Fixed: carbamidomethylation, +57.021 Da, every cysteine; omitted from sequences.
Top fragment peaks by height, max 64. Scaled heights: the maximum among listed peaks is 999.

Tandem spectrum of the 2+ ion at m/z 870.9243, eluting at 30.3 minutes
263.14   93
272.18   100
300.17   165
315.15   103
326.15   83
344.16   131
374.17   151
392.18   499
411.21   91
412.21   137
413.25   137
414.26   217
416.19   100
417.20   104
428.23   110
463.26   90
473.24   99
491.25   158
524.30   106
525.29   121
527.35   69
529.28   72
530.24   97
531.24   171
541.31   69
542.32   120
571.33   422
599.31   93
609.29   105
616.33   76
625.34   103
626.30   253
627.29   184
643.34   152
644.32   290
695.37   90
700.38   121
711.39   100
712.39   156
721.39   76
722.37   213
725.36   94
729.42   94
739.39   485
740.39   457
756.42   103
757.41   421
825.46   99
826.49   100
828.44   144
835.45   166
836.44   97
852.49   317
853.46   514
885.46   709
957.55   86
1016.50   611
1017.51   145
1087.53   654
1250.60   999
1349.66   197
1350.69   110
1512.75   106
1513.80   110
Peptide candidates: {"EVYVYAMGQEPWLR": "99%"}
Mass error: -0.0 ppm
Backbone bonds with an ion: 9 of 13
Precursor neutral mass: 1739.834 Da
Order not shown by the fragments: E1-V2, P11-R14
Matched peaks:
- y_10, 1250.60
- y_7, 885.46
- y_9, 1087.53
- y_8, 1016.50
- b_3, 392.18
- y_4, 571.33
- y_11, 1349.66
- b_4, 491.25
- b_3-H2O, 374.17
- y_6, 828.44
- y_5, 700.38
- y_12, 1512.75
- b_4-H2O, 473.24
- b_6, 725.36
- a_4, 463.26

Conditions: The sample was prepared from Myxococcus xanthus. Sample conditions: material: cells; treatment: biotin 100 µM and cephalexin 35 µg/ml; time: 4 h; medium: 1% CTT liquid medium; extract: streptavidin enrichment of biotinylated proteins, on-bead tryptic digest. Peptides were produced with trypsin as the protease. Instrument: Orbitrap Exploris 480 (fragmentation by HCD).